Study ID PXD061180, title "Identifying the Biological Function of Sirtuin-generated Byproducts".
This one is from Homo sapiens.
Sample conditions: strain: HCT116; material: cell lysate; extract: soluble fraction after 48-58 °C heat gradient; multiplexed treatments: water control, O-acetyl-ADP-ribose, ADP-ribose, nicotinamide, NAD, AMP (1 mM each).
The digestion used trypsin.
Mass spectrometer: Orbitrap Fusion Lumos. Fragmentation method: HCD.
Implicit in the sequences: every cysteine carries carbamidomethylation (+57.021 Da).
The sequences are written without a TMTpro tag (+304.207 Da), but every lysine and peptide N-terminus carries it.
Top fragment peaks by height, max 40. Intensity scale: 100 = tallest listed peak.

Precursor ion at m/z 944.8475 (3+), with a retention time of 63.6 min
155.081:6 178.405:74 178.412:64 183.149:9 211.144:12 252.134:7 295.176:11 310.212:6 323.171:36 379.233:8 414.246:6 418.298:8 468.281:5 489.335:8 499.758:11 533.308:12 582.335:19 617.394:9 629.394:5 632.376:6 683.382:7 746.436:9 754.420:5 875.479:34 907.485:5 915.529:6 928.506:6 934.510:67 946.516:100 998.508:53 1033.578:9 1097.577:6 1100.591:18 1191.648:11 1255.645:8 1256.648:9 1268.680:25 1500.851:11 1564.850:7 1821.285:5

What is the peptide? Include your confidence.
LAQEEAPGPAPLVSAVPM[+15.9949]ATPAPAAR
Confidence in the match: 99%

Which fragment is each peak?
  946.516 b_6
  934.510 y_10-CH4SO
  998.508 y_10
  323.171 int(APGP)
  875.479 b_5
  1268.680 b_10
  582.335 y_6
  1100.591 b_8
  533.308 int(PGPAPL)
  211.144 int(PL)
  499.758 y_10 2+
  1191.648 y_13-CH4SO
  1500.851 y_16-CH4SO
  1033.578 y_11-CH4SO
  617.394 b_3
  746.436 b_4
  1256.648 y_13 M+1
  183.149 int(PL-CO)
  379.233 int(PAPL)
  418.298 b_1
  1255.645 y_13
  489.335 b_2
  252.134 int(PGP)
  1564.850 y_16
  683.382 y_7
  928.506 b_6-H2O
  155.081 int(PG)
  310.212 int(PLV)
  1097.577 y_11
  414.246 y_4
  468.281 int(PLVSA)
  754.420 y_8

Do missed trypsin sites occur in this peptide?
None.

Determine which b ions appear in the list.
b1, b2, b3, b4, b5, b6, b8 and b10.

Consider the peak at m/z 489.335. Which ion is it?
m/z 489.335 is b_2: the first 2 residues (LA), charge 1+.